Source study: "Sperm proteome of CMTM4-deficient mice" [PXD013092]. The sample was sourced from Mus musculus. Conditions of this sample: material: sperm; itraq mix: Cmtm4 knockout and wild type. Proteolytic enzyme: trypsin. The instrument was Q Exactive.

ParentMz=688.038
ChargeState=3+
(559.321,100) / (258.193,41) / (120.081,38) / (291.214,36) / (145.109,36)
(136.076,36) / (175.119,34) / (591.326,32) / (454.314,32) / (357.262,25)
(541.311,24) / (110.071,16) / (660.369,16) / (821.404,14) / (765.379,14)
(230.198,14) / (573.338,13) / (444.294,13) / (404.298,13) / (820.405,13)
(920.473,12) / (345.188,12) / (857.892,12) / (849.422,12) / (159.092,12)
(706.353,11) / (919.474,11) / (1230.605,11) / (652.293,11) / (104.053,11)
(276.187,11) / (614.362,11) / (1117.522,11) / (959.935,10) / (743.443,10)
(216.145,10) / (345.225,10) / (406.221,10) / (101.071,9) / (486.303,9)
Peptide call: [iTRAQ4plex]-VLSELGVDAQSLSAMEIR (0.90)
Species: Mus musculus
Precursor neutral mass: 2061.092 Da
Order not fixed by the main ion series: V1-L2, L5-G6, V7-L12, S13-I17
Fragment ions:
- intact tag, 145.109
- y1, 175.119
- b2, 357.262
- b4, 573.338
- b3, 444.294
- y6, 706.353
- imm(M), 104.053
- b6, 743.443
- imm(Q), 101.071